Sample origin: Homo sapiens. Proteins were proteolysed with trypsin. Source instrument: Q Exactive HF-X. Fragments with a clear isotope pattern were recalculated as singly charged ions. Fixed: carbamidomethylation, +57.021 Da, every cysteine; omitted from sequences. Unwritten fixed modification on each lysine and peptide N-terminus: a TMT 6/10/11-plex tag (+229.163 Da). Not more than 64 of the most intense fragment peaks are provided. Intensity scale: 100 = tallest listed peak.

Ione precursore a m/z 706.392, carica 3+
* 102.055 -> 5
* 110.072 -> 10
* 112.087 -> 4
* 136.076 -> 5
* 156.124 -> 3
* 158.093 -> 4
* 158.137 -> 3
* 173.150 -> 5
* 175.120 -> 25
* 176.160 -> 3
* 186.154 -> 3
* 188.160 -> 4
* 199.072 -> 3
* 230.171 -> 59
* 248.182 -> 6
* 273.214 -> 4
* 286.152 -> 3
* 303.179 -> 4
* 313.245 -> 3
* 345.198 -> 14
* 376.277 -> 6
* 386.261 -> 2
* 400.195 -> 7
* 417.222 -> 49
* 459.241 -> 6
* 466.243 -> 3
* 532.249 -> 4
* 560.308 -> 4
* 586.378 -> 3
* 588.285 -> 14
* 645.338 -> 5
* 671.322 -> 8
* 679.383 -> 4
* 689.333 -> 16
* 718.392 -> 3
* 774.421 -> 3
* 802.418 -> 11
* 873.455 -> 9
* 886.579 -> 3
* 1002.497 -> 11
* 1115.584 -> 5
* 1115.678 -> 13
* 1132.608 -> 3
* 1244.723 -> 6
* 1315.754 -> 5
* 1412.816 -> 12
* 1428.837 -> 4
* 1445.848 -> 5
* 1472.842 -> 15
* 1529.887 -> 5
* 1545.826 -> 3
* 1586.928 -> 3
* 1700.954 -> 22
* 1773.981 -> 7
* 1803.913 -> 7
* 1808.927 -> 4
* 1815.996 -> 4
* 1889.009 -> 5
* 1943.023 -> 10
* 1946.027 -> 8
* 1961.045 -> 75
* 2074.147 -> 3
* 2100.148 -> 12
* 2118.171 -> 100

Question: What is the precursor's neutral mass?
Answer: Mass (neutral) 2116.154 Da, computed as (m/z − 1.00728) × 3.

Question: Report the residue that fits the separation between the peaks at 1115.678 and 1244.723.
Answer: A gap of 129.045 fits glutamate (E), residue mass 129.043.

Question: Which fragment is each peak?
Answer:
230.171  intact tag
417.222  y3
175.120  y1
1700.954  b11
689.333  b4
1472.842  b9
345.198  b1
588.285  b3
1115.678  y7
1002.497  b7
802.418  b5
873.455  b6
671.322  b4-H2O
400.195  y3-NH3
459.241  b2
1244.723  y8
1529.887  y11
1315.754  y9
1115.584  b8
102.055  immonium E
645.338  y5
158.093  y1-NH3
112.087  immonium R-NH3
532.249  y4
303.179  y2
1428.837  y10
286.152  y2-NH3
774.421  a5
586.378  int KID

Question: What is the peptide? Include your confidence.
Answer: DNETLAELKIDNQR
Confidence: 99%

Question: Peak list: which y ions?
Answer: y1, y2, y3, y4, y5, y7, y8, y9, y10 and y11.

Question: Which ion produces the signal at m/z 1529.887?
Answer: The signal at m/z 1529.887 is annotated y11: the last 11 residues (TLAELKIDNQR), charge 1+.

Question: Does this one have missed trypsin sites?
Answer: 1, located after K9.